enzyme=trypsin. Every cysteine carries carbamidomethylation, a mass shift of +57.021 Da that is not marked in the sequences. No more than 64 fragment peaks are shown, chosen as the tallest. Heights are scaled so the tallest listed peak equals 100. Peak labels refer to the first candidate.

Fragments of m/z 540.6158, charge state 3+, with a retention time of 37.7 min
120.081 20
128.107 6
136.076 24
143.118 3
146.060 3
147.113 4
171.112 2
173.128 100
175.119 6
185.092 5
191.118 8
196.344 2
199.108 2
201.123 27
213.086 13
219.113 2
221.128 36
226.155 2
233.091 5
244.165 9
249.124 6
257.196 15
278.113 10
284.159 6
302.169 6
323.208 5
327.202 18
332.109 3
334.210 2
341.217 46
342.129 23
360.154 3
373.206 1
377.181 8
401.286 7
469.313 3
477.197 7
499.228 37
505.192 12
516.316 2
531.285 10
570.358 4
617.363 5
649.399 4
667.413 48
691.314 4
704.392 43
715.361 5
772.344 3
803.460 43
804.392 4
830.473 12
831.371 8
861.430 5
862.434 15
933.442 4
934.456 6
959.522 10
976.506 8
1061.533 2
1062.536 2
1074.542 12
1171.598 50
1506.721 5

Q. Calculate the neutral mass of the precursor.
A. 1618.826 Da, i.e. (m/z − 1.00728) × 3.

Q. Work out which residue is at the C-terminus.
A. K, that is, lysine.

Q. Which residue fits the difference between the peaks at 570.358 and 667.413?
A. Gap: 97.055 | Match: proline (P) | Residue mass: 97.053

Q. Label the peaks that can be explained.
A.
147.113: y(1) +K
244.165: y(2) +P
341.217: y(3) +P
171.112: y(3)^2
469.313: y(4) +K
570.358: y(5) +T
667.413: y(6) +P
334.210: y(6)^2
830.473: y(7) +Y
959.522: y(8) +E
1074.542: y(9) +D
1171.598: y(10) +P
201.123: b(2) +TV
302.169: b(3) +T
226.155: y(2)-H2O
323.208: y(3)-H2O
649.399: y(6)-H2O
284.159: b(3)-H2O
772.344: b(7)-H2O
173.128: a(2)
185.092: int(PD-CO)
199.108: int(PT)
213.086: int(PD)
221.128: int(TF-CO)
249.124: int(TF)
327.202: int(PTK)
342.129: int(PDE)
360.154: int(FPD)
505.192: int(PDEY)
120.081: imm F
136.076: imm Y

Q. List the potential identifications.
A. TVTFPDEYPTKPPK
Estimated confidence: near certain